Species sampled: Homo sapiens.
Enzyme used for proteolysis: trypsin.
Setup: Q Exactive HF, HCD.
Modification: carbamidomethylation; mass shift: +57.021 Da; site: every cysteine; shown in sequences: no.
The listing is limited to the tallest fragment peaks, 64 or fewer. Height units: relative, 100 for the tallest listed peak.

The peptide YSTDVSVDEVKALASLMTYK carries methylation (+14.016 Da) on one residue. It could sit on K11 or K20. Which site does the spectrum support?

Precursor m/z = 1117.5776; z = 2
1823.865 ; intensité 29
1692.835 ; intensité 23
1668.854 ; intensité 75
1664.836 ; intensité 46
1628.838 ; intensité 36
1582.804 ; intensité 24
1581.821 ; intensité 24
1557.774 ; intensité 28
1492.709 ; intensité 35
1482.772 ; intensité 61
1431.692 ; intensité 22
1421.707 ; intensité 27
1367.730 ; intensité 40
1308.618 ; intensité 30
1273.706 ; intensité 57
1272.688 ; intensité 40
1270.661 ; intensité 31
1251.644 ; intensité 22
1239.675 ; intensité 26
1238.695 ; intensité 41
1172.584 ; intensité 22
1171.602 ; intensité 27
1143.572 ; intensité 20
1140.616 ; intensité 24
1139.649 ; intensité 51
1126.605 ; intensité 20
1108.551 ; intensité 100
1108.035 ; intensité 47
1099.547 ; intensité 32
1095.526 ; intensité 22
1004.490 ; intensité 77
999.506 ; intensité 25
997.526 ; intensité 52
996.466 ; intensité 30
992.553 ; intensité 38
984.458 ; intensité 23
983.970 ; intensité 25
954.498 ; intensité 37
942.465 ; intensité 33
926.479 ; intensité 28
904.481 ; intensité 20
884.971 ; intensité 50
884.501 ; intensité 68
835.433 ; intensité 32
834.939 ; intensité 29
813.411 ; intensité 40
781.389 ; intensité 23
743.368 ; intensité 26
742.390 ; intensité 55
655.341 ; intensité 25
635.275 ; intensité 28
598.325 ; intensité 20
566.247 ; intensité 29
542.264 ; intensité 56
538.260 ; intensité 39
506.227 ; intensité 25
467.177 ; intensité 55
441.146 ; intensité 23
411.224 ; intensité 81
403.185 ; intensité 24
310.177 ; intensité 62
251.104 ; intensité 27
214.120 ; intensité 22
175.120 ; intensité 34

Supporting ion data: y2 at 310.177, y3 at 411.224 and y4 at 542.264. Fit: K11, not K20. The site is K11, and the peptide is written YSTDVSVDEVK[Methyl]ALASLMTYK.

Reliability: very likely
Fragment assignments: 310.18 = y2 | 411.22 = y3 | 542.26 = y4 | 655.34 = y5 | 742.39 = y6 | 813.41 = y7 | 926.48 = y8 | 997.53 = y9 | 1139.65 = y10 | 1238.70 = y11 | 1367.73 = y12 | 1482.77 = y13 | 1581.82 = y14 | 1668.85 = y15 | 834.94 = y15^2 | 251.10 = b2 | 467.18 = b4 | 566.25 = b5 | 1308.62 = b12 | 1421.71 = b13 | 1692.84 = b16 | 1823.87 = b17 | 635.28 = b6-H2O | 781.39 = b15-H2O^2 | 1108.55 = precursor-H2O^2